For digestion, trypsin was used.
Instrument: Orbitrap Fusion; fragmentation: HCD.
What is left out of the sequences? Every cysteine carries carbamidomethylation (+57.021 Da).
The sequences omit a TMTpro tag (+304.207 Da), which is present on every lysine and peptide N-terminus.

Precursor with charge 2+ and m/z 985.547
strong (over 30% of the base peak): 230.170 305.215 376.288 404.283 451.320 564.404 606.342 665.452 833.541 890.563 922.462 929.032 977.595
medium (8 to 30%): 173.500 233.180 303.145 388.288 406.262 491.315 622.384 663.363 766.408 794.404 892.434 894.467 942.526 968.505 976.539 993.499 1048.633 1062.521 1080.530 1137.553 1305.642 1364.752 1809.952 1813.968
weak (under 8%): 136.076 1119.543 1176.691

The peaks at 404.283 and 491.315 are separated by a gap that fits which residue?
The gap comes to 87.032. The residue that fits is serine (S), residue mass 87.032.

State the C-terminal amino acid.
Lysine, i.e. K.

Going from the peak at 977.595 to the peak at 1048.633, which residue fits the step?
The residue mass of alanine (A) is 71.037, which matches the gap of 71.038.

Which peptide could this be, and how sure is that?
VSDGMQASGPATLK (confidence 0.99)

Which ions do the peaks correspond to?
305.22 → intact tag
376.29 → a1
404.28 → b1
451.32 → y1
491.32 → b2
564.40 → y2
606.34 → b3
663.36 → b4
665.45 → y3
766.41 → a5
794.40 → b5
833.54 → y5
890.56 → y6
894.47 → a6
922.46 → b6
976.54 → precursor-H2O 2+
977.60 → y7
993.50 → b7
1048.63 → y8
1062.52 → b8-H2O
1080.53 → b8
1119.54 → b9-H2O
1137.55 → b9
1176.69 → y9
1305.64 → b11
1364.75 → y11

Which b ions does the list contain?
b1, b2, b3, b4, b5, b6, b7, b8, b9 and b11.

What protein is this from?
Chondroitin sulfate proteoglycan 4 (Cspg4, Q00657), residues 643 to 656.

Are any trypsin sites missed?
Missed sites: 0.

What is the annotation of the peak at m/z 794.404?
Assignment for m/z 794.404: b5, i.e. the first 5 residues (VSDGM), charge 1+.